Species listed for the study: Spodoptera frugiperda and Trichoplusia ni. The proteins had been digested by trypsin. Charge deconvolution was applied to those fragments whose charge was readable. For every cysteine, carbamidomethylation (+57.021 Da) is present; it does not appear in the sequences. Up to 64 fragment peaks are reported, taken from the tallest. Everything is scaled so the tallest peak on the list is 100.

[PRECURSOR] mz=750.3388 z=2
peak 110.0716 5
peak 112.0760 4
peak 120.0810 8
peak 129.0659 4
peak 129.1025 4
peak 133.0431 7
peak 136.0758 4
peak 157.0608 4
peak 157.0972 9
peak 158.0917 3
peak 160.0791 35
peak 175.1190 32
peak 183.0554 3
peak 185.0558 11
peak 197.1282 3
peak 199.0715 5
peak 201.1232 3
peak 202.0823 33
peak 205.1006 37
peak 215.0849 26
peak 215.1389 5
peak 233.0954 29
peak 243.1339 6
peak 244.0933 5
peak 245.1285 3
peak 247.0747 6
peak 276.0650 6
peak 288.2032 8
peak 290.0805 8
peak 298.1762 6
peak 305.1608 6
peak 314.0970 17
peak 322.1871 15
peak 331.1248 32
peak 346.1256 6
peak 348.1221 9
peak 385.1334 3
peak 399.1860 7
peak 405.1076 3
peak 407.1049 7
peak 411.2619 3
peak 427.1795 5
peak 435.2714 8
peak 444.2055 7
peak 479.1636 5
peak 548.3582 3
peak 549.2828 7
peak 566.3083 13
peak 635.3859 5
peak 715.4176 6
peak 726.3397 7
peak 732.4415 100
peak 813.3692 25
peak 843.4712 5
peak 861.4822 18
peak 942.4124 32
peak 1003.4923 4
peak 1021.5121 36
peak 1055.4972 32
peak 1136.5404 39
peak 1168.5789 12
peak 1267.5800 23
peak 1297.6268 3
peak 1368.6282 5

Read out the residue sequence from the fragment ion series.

Neutral mass 1498.663 Da (precursor m/z 750.3388, 2+).

For the y series, read from the C-terminus and start from water plus a proton (19.018):
y1 175.1190: +156.1012 = R
y2 322.1871: +147.0681 = F
y3 435.2714: +113.0843 = L/I
y4 548.3582: +113.0868 = L/I
y5 635.3859: +87.0277 = S
y6 732.4415: +97.0556 = P
y7 861.4822: +129.0407 = E
y8 1021.5121: +160.0299 = C(+57.02)
y9 1136.5404: +115.0283 = D
y10 1267.5800: +131.0396 = M
y11 1368.6282: +101.0482 = T
From the final y ion to the full peptide (MH+): 131.04 = M

b ions in order from the N-terminus, measured from a proton (1.007):
b2 233.0954: +232.0881 = possibly M + T (order not shown)
b4 479.1636: +246.0682 = possibly D + M (order not shown)

So the match is MTMDCEPSLLFR, and its mass works out to 1498.662 Da. These steps cannot tell L from I.

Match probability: 99%
Peak identities: 175.1190: y1 +R | 322.1871: y2 +F | 435.2714: y3 +L | 548.3582: y4 +L | 635.3859: y5 +S | 732.4415: y6 +P | 861.4822: y7 +E | 1021.5121: y8 +C | 1136.5404: y9 +D | 1267.5800: y10 +M | 1368.6282: y11 +T | 233.0954: b2 +MT | 479.1636: b4 +MD | 158.0917: y1-NH3 | 305.1608: y2-NH3 | 715.4176: y6-NH3 | 843.4712: y7-H2O | 215.0849: b2-H2O | 346.1256: b3-H2O | 205.1006: a2 | 201.1232: internal SL | 247.0747: internal MD | 276.0650: internal DC | 290.0805: internal CE | 298.1762: internal PSL | 348.1221: internal TMD | 405.1076: internal DCE | 407.1049: internal MDC | 411.2619: internal PSLL | 120.0810: F immonium | 133.0431: C(cam) immonium